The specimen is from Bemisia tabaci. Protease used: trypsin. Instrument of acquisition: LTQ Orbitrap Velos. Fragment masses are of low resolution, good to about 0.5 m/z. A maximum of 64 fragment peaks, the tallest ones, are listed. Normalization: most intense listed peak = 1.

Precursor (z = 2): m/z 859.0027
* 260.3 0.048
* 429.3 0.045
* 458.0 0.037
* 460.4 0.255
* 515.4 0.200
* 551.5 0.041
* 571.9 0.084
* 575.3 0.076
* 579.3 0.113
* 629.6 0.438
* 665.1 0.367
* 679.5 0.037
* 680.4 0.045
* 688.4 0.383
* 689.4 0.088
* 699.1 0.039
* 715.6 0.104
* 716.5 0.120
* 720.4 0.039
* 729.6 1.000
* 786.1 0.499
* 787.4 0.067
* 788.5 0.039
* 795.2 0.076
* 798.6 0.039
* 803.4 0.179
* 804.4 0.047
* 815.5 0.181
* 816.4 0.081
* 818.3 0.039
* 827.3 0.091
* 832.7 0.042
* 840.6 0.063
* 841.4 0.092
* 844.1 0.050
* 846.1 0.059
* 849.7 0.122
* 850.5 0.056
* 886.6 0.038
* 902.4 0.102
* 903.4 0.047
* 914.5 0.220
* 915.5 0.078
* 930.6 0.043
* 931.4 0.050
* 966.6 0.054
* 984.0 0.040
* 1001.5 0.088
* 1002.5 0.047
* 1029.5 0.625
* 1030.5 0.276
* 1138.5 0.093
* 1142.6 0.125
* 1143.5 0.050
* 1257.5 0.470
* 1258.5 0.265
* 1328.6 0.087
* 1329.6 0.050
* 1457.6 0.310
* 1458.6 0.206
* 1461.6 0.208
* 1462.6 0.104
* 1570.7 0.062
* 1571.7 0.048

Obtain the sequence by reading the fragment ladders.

The precursor, m/z 859.0027 with charge state 2+, has neutral mass 1715.991 Da.

Take water plus a proton (19.018) as the start and read the y series from the C-terminus:
y2 260.3: +241.3 = a gap (could be K/Q + L/I, in either order)
y4 460.4: +200.1 = a gap (could be A + E, or L/I + S, or T + V, in either order)
y5 575.3: +114.9 = D
y6 688.4: +113.1 = L/I
y7 803.4: +115.0 = D
y8 902.4: +99.0 = V
y9 1001.5: +99.1 = V
y10 1138.5: +137.0 = H
y? 1461.6: +323.1 = a gap (could be H + W, in either order)
What remains between the final y ion and the whole peptide (MH+)? 255.4 = a gap (could be R + V, in either order)

The b ladder begins at 1.007 (a proton) and is read from the N-terminus:
b? 579.3: +578.3 = an open gap
b? 716.5: +137.2 = H
b? 815.5: +99.0 = V
b? 914.5: +99.0 = V
b? 1029.5: +115.0 = D
b? 1142.6: +113.1 = L/I
b? 1257.5: +114.9 = D
b? 1328.6: +71.1 = A
b? 1457.6: +129.0 = E
b? 1570.7: +113.1 = L/I
Difference between MH+ less water and the last b ion: 128.3 = K/Q

Putting the steps together: <gap 255.4><gap 323.1>HVVDLDAEL(K/Q). This is not a full sequence. L = Leu or Ile.

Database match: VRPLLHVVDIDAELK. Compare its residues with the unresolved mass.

VR accounts for the 255.4 gap (calc. 255.170).
PLL accounts for the 323.1 gap (calc. 323.221).
Its calculated mass is 1715.993 Da, and the precursor gives 1715.991.

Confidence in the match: 0.99
Peak identities: 260.3 y2, 460.4 y4, 515.4 b9(2+), 551.5 a5, 571.9 b10(2+), 575.3 y5, 579.3 b5, 629.6 b11(2+), 665.1 b12(2+), 688.4 y6, 689.4 y6 isotope, 716.5 b6, 729.6 b13(2+), 786.1 b14(2+), 787.4 a7, 798.6 b7-17, 803.4 y7, 804.4 y7 isotope, 815.5 b7, 816.4 b7 isotope, 886.6 a8, 902.4 y8, 903.4 y8 isotope, 914.5 b8, 915.5 b8 isotope, 1001.5 y9, 1002.5 y9 isotope, 1029.5 b9, 1030.5 b9 isotope, 1138.5 y10, 1142.6 b10, 1143.5 b10 isotope, 1257.5 b11, 1258.5 b11 isotope, 1328.6 b12, 1329.6 b12 isotope, 1457.6 b13, 1458.6 b13 isotope, 1461.6 y13, 1462.6 y13 isotope, 1570.7 b14, 1571.7 b14 isotope